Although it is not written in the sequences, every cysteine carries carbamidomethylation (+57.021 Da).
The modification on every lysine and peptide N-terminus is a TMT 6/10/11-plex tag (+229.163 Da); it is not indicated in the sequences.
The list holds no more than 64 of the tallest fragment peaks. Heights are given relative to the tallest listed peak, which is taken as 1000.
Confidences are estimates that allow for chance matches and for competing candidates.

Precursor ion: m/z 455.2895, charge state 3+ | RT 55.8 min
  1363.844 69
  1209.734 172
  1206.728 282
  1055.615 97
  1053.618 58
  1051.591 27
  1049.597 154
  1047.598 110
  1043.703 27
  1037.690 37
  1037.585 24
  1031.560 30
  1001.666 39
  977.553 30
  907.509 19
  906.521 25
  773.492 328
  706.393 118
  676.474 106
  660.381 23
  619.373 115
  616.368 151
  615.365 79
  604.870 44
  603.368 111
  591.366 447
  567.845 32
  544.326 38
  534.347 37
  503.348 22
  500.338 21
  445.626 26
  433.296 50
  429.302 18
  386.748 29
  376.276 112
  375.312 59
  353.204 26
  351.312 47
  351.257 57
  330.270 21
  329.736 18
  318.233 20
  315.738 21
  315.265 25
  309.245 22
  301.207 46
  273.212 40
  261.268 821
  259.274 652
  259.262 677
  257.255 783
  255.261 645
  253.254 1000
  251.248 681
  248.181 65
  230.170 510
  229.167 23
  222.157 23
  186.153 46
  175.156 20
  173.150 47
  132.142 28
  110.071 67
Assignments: 230.170 [intact tag] | 591.366 [y4] | 773.492 [b3] | 706.393 [y5] | 376.276 [y1] | 1363.844 [parent] | 433.296 [y2] | 301.207 [b1] | 273.212 [a1] | 534.347 [y3] | 329.736 [b2++]
First choice: AKN(deam)GTGK, probability 0.85
PTMs: deamidation on N3
Molecular formula: C51[13C]12H109N12[15N]3O17
Calculated monoisotopic mass: 1362.8439 Da
Share of listed intensity explained: 18%
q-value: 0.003
Protein: RNA helicase (MGAL_10B063379, A0A126Q9D7)
Species: Mytilus galloprovincialis
Neutral mass: 1362.847 Da

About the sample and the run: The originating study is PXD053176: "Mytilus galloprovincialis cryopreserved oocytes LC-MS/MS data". Organism: Mytilus galloprovincialis. Experimental condition: material: oocytes; multiplexed conditions: seawater control, DMSO 1.5 M, ethylene glycol 1.5 M, each cryoprotectant with flash freezing or monitored slow freezing; fraction: 5. Digested with trypsin. Instrument used: LTQ Orbitrap Elite.